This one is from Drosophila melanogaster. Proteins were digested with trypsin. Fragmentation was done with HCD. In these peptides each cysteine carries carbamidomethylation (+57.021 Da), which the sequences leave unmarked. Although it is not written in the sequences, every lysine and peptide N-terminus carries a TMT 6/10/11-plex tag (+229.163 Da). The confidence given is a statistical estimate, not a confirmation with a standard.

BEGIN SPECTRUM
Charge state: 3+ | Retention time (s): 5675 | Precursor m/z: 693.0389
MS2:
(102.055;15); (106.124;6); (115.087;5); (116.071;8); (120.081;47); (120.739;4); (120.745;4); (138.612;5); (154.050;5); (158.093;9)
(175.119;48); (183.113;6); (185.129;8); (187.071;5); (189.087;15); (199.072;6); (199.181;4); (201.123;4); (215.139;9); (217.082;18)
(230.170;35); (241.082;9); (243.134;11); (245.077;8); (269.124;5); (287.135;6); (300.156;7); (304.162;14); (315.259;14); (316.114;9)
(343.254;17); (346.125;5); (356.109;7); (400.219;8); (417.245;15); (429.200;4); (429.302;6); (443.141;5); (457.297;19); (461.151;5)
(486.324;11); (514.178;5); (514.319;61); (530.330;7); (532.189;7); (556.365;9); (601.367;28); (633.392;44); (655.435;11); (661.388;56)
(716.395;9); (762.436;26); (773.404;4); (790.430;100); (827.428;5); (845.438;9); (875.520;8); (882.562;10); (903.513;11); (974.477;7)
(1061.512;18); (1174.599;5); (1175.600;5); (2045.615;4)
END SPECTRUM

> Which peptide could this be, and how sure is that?
LNGFEILSEEDALLER
Match confidence: almost certain

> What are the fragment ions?
ion	m/z
b5	790.430
b3	514.319
b4	661.388
y1	175.119
Imm-F	120.081
a4	633.392
intact tag	230.170
y5	601.367
a5	762.436
b2	457.297
int. SE	217.082
y9	1061.512
b1	343.254
int. SE-CO	189.087
Imm-E	102.055
y3	417.245
y2	304.162
a1	315.259
b6	903.513
a3	486.324
int. EI	243.134
y6	716.395
y1-NH3	158.093
int. EI-CO	215.139
y7	845.438
int. EDA	316.114
int. ED	245.077
y3-NH3	400.219
a6	875.520
int. AL	185.129
int. DAL	300.156
y8	974.477
y4	530.330
int. LS-H2O	183.113
int. SE-H2O	199.072
y2-NH3	287.135
a2	429.302
int. DA	187.071
y10 M+1	1175.600
y10	1174.599
int. SEED	461.151
y7-H2O	827.428
int. SEE	346.125
int. LS	201.123
int. EDAL	429.200
b5-NH3	773.404

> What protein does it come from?
Kinesin-like protein (pav, Q8SXT9), residues 172 to 187.